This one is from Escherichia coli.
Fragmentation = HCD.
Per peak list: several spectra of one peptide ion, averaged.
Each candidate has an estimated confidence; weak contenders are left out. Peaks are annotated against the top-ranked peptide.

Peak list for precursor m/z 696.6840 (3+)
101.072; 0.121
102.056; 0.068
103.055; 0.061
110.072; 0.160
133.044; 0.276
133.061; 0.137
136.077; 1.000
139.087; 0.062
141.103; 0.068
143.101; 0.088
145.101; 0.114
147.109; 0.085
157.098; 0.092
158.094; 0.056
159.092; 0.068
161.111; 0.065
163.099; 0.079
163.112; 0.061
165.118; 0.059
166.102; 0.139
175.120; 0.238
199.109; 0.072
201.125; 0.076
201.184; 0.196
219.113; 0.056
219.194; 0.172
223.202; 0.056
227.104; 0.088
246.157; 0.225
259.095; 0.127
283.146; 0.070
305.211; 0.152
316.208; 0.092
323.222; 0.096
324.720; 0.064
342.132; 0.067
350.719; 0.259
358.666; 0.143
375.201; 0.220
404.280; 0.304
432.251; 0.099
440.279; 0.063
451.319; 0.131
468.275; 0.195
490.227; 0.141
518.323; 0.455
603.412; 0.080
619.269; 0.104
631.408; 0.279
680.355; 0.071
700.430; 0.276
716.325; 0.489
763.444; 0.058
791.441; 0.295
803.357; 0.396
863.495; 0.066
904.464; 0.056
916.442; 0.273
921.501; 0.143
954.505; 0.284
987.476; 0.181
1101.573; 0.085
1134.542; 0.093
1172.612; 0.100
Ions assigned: 175.120 (y1+) | 246.157 (y2+) | 375.201 (y3+) | 490.227 (y4+) | 619.269 (y5+) | 716.325 (y6+) | 358.666 (y6++) | 803.357 (y7+) | 916.442 (y8+) | 987.476 (y9+) | 1134.542 (y10+) | 404.280 (b1+) | 518.323 (b2+) | 631.408 (b3+) | 791.441 (b4+) | 954.505 (b5+) | 1101.573 (b6+) | 1172.612 (b7+) | 158.094 (y1-NH3+) | 603.412 (a3+) | 763.444 (a4+) | 199.109 (internal-PE-CO) | 201.125 (internal-LS) | 219.113 (internal-FA) | 227.104 (internal-PE) | 342.132 (internal-PED) | 102.056 (Imm-E) | 133.044 (Imm-C(cam)) | 136.077 (Imm-Y) | 305.211 (cleaved tag)
Best candidate: [iTRAQ8plex]-VNIC[Carbamidomethyl]YFALSPEDEAR
Estimated confidence: very strong, 99%
Lower-ranked matches: none
PTMs: an iTRAQ 8-plex tag on the N-terminus and carbamidomethylation on C4
Formula: C85[13C]7H142N23[15N]O29S
Backbone bonds with an ion: 14 of 14
Protein match: Penicillin-binding protein activator LpoA (lpoA, P45464)
Location: 417-431